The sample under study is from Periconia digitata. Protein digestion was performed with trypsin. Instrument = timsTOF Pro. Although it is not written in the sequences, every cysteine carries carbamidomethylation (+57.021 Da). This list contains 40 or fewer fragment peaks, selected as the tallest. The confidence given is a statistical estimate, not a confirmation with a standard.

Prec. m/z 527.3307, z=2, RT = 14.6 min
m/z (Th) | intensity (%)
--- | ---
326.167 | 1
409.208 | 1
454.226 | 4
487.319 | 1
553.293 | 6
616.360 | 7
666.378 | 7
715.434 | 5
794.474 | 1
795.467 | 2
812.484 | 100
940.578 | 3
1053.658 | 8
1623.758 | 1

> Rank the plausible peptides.
LKPVEQVLK
Confidence in the match: confident, 99%

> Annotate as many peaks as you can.
| m/z | ion |
|---|---|
| 326.167 | PVE internal |
| 454.226 | PVEQ internal |
| 487.319 | y4 |
| 553.293 | PVEQV internal |
| 616.360 | y5 |
| 666.378 | PVEQVL internal |
| 715.434 | y6 |
| 794.474 | b7 |
| 795.467 | y7-NH3 |
| 812.484 | y7 |
| 940.578 | y8 |
| 1053.658 | p |

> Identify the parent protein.
Endoplasmic reticulum chaperone BiP (PDIGIT_LOCUS5104, A0A9W4U9G3), residues 361 to 369.

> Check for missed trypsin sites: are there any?
No, none.

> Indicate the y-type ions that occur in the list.
y4, y5, y6, y7 and y8.

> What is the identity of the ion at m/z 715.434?
m/z 715.434 corresponds to y6, i.e. the last 6 residues (VEQVLK), charge 1+.